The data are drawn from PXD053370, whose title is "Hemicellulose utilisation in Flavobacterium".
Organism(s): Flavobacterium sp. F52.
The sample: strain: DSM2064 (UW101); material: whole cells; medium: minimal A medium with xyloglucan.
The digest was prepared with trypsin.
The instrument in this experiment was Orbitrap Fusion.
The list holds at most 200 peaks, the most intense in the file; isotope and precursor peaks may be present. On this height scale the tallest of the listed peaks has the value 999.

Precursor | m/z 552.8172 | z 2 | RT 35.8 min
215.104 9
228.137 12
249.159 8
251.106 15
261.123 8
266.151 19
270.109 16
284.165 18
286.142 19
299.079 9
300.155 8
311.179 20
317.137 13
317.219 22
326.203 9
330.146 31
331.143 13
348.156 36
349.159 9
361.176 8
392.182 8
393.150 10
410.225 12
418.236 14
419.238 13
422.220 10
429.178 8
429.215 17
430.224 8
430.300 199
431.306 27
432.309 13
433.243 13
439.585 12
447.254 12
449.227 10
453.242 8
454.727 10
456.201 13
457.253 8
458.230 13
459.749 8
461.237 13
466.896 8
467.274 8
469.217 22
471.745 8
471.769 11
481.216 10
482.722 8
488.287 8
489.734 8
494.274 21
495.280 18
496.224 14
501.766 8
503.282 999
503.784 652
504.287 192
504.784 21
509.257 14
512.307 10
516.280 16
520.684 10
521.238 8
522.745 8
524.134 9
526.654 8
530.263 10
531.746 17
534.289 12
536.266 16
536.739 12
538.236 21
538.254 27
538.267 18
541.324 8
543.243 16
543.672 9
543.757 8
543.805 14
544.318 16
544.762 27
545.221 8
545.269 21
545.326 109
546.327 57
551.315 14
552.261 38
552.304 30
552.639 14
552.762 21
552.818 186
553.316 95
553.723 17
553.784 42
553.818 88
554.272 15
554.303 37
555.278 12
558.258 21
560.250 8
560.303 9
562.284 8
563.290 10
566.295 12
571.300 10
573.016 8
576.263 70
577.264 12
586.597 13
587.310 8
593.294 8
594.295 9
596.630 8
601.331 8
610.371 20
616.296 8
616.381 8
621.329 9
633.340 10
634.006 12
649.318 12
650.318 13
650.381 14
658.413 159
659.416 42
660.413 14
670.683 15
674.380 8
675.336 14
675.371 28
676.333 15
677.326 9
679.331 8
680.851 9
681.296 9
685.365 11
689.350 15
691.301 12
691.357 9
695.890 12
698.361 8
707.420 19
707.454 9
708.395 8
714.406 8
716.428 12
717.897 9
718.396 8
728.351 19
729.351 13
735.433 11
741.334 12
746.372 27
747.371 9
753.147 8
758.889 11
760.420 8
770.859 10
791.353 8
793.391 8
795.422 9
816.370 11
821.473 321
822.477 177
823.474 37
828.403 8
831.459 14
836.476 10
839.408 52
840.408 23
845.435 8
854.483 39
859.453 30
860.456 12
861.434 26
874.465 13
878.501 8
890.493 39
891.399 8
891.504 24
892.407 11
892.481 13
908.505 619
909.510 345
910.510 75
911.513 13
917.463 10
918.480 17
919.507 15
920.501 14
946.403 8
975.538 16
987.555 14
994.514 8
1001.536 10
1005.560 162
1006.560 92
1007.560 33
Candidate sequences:
1) VPSYIDLGLK | 99%
Formula: C52H85N11O15
Theoretical neutral mass: 1103.6227 Da
Matched intensity: 71%
Measured neutral mass: 1103.620 Da
Identified fragments:
b3-18	266.151
b3	284.165
y3	317.219
int(PSY-18)	330.146
int(PSY)	348.156
int(PSY) iso1	349.159
int(YID)	392.182
b4-18	429.215
y4	430.300
y4 iso1	431.306
y4 iso2	432.309
int(PSYI)	461.237
y9-18^2	494.274
y9^2	503.282
y9^2 iso1	503.784
y9^2 iso2	504.287
p-18^2	543.805
y5	545.326
y5 iso1	546.327
p^2	552.818
p^2 iso1	553.316
p^2 iso2	553.818
b5	560.303
int(PSYID)	576.263
int(PSYID) iso1	577.264
y6	658.413
y6 iso1	659.416
y6 iso2	660.413
b6	675.336
int(PSYIDL)	689.350
y7	821.473
y7 iso1	822.477
y7 iso2	823.474
b8	845.435
y8-18	890.493
y8-18 iso1	891.504
y8	908.505
y8 iso1	909.510
y8 iso2	910.510
y8 iso3	911.513
y9-18	987.555
y9	1005.560
y9 iso1	1006.560
y9 iso2	1007.560